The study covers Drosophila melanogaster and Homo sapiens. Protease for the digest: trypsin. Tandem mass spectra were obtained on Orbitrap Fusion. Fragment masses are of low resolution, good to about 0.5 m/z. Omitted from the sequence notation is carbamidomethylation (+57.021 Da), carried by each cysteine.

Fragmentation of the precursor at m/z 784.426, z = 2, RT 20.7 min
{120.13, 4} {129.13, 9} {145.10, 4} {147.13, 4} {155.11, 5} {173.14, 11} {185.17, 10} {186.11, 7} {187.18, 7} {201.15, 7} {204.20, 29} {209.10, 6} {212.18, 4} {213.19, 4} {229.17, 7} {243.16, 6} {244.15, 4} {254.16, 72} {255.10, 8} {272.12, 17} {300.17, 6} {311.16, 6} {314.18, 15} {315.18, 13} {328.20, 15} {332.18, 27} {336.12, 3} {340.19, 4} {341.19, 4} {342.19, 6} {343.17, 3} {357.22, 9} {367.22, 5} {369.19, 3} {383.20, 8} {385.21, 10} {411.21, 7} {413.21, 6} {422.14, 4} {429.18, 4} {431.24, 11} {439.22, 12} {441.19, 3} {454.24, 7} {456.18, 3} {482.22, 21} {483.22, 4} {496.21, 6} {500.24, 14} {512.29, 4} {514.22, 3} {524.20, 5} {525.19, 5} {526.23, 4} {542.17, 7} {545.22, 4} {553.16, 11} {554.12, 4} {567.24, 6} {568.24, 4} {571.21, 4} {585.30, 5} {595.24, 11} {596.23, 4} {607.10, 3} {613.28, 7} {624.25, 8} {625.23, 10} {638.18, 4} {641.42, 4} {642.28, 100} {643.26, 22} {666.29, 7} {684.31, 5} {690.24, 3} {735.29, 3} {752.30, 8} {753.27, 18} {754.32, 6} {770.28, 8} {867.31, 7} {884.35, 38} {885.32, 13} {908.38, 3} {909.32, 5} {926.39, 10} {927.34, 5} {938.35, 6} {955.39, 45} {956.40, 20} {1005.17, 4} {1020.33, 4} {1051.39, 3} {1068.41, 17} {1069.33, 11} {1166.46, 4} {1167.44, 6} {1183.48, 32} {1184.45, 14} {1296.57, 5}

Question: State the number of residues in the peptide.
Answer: Residue count: 15.

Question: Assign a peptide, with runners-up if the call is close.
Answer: ATVIDLANQPNVQGK - 99%

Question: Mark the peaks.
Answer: y1 = 147.13 | y2 = 204.20 | y3 = 332.18 | y4 = 431.24 | y5 = 545.22 | y6 = 642.28 | y7 = 770.28 | y8 = 884.35 | y9 = 955.39 | y10 = 1068.41 | y11 = 1183.48 | y12 = 1296.57 | b2 = 173.14 | b3 = 272.12 | b4 = 385.21 | b5 = 500.24 | b6 = 613.28 | b7 = 684.31 | b9 = 926.39 | y1-H2O = 129.13 | y3-H2O = 314.18 | y4-H2O = 413.21 | y6-H2O = 624.25 | y6-NH3 = 625.23 | y7-NH3 = 753.27 | y8-NH3 = 867.31 | y9-NH3 = 938.35 | y11-NH3 = 1166.46 | b2-H2O = 155.11 | b3-H2O = 254.16 | b4-H2O = 367.22 | b5-H2O = 482.22 | b6-H2O = 595.24 | b7-H2O = 666.29 | b9-H2O = 908.38 | a2 = 145.10 | a4 = 357.22 | a6 = 585.30 | b5-H2O isotope = 483.22 | b6-H2O isotope = 596.23 | y6 isotope = 643.26 | y7-NH3 isotope = 754.32 | y8 isotope = 885.32 | b9 isotope = 927.34 | y9 isotope = 956.40 | y10 isotope = 1069.33 | y11 isotope = 1184.45